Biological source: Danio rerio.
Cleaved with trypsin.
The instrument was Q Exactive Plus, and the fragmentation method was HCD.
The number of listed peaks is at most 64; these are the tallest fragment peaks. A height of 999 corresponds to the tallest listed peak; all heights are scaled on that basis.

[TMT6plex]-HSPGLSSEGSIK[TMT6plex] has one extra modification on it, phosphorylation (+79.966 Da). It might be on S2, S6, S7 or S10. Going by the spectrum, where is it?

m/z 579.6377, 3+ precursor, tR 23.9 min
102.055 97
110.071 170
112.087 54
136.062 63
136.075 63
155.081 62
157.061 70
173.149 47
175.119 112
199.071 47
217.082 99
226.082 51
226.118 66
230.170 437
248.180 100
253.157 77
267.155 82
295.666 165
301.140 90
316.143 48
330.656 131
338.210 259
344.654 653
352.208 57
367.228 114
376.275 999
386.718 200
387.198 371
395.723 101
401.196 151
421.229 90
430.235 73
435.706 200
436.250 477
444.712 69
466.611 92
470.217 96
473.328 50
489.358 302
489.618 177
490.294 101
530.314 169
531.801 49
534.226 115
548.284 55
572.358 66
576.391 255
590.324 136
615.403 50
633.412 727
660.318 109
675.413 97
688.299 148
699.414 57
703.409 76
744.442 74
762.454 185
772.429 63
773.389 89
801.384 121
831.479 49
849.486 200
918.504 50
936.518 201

The modified residue is S2: [TMT6plex]-HS[Phospho]PGLSSEGSIK[TMT6plex]. The assignment to S2 agrees with b4++ at 344.654, b5++ at 401.196 and y7+ at 936.518, while the assignment to S6 does not. The ions b4++ at 344.654, y6+ at 849.486 and y7+ at 936.518 fit S2 and not S7. When tested against b4++ at 344.654, y3+ at 576.391 and y4+ at 633.412, the placement at S2 holds and the placement at S10 does not.

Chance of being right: 0.99
Fragment matches: immonium E 102.055 | immonium H 110.071 | int(PG) 155.081 | int(SE-H2O) 199.071 | int(SE) 217.082 | whole tag 230.170 | b3-H3PO4++ 267.155 | b4-H3PO4++ 295.666 | b3++ 316.143 | b4++ 344.654 | b5-H3PO4++ 352.208 | b1+ 367.228 | y1+ 376.275 | b6-H3PO4++ 395.723 | b5++ 401.196 | b6-H2O++ 435.706 | b2-H3PO4+ 436.250 | b6++ 444.712 | y2+ 489.358 | b2+ 534.226 | y3+ 576.391 | b4-H3PO4+ 590.324 | y4-H2O+ 615.403 | y4+ 633.412 | b4+ 688.299 | b5-H3PO4+ 703.409 | y5-H2O+ 744.442 | y5+ 762.454 | a5+ 773.389 | b5+ 801.384 | y6-H2O+ 831.479 | y6+ 849.486 | y7-H2O+ 918.504 | y7+ 936.518